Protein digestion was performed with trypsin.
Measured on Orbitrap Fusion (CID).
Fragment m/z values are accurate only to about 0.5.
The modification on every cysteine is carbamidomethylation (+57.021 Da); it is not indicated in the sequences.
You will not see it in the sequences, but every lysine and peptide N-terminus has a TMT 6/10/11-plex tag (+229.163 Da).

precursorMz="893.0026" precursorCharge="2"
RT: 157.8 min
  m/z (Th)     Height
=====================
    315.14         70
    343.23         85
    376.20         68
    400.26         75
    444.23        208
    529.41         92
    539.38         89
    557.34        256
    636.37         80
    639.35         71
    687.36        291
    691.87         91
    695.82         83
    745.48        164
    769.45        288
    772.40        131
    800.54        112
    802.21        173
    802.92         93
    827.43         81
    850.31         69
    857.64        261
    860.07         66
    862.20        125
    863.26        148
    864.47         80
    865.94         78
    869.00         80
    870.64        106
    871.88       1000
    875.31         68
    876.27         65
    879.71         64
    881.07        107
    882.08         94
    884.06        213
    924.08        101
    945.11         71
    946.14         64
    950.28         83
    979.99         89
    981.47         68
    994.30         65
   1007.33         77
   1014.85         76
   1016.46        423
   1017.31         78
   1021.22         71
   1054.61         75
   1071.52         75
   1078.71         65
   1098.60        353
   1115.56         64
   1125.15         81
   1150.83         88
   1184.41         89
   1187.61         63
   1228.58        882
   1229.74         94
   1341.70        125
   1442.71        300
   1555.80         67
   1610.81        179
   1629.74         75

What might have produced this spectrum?
ITIPDLTDVNAIDR
P(correct): 0.99

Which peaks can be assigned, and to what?
687.36 y6 | 1016.46 y9 +LTD | 1228.58 y11 +PD | 1341.70 y12 +I | 1442.71 y13 +T | 343.23 b1 +I | 444.23 b2 +T | 557.34 b3 +I | 769.45 b5 +PD | 1098.60 b8 +LTD | 1610.81 b13 | 539.38 b3-H2O | 636.37 b4-H2O | 315.14 a1 | 529.41 a3 | 884.06 p-H2O(2+) | 1017.31 y9 iso1 | 1229.74 y11 iso1